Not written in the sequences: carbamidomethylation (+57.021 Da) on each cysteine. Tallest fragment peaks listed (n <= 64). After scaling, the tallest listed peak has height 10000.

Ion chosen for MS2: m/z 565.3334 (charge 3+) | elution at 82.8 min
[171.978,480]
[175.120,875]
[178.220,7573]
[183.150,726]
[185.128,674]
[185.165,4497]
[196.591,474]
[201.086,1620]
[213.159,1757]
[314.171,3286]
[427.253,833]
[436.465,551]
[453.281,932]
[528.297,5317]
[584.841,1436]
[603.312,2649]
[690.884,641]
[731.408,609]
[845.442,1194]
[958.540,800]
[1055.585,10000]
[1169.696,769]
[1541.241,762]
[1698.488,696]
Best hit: VLEALLPLK(gg)GLEER
Assignment confidence: 99%
Mods: a diglycine remnant of ubiquitin on K9
Calculated monoisotopic mass: 1692.9774 Da
Mass error: +0.6 ppm
Bonds covered: 7 of 13
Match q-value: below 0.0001
From protein: Fatty acid synthase (FASN, P49327)
Fragment assignments: 175.12 y1, 185.13 int AL, 185.17 a2, 201.09 int EA, 213.16 b2, 314.17 int LEA, 427.25 int LEAL, 453.28 int PLK(gg), 528.30 y8^2+, 584.84 y9^2+, 603.31 y5, 845.44 y6, 958.54 y7, 1055.59 y8

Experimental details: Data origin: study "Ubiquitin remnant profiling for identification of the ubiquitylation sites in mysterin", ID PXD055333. Sampled organism(s): Homo sapiens. Conditions of this sample: strain: HEK293T; material: cells; extract: K-ε-GG ubiquitin remnant peptide enrichment. The protease here was trypsin. Measured on Orbitrap Fusion Lumos (HCD).